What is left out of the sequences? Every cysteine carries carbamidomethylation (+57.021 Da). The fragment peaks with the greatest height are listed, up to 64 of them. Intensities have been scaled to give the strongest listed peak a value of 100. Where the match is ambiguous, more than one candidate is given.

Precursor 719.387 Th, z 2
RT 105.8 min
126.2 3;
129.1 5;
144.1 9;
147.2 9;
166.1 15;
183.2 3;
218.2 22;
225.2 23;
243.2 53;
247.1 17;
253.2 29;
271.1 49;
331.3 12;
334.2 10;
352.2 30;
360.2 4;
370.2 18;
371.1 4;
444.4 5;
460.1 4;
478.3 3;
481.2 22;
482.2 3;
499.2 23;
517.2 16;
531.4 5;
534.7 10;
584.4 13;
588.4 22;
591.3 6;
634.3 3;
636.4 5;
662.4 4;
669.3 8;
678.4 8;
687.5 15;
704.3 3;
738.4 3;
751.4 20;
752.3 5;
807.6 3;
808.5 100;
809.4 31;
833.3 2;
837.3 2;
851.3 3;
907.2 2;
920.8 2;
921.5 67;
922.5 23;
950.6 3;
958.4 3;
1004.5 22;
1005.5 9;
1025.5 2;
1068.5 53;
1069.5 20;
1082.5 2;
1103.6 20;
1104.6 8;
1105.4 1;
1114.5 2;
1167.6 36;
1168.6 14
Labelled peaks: 147.2 (y1); 218.2 (y2); 331.3 (y3); 444.4 (y4); 531.4 (y5); 588.4 (y6); 751.4 (y7); 808.5 (y8); 921.5 (y9); 1068.5 (y10); 534.7 (y10 2+); 1167.6 (y11); 584.4 (y11 2+); 271.1 (b2); 370.2 (b3); 517.2 (b4); 129.1 (y1-H2O); 253.2 (b2-H2O); 352.2 (b3-H2O); 499.2 (b4-H2O); 669.3 (b6-H2O); 144.1 (a1); 243.2 (a2); 371.1 (b3 isotope); 752.3 (y7 isotope); 809.4 (y8 isotope); 922.5 (y9 isotope); 1069.5 (y10 isotope); 1168.6 (y11 isotope)
Likeliest peptide: (ac)-EVVM(ox)LGYGSLIAK
Confidence in the match: 40%

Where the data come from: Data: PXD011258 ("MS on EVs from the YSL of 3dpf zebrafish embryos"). Species sampled: Danio rerio. Sample conditions: material: extracellular vesicles. The peptides come from proteins digested with trypsin. Fragment spectra were generated by HCD and measured on LTQ Orbitrap. Fragment tolerance: 0.5 m/z.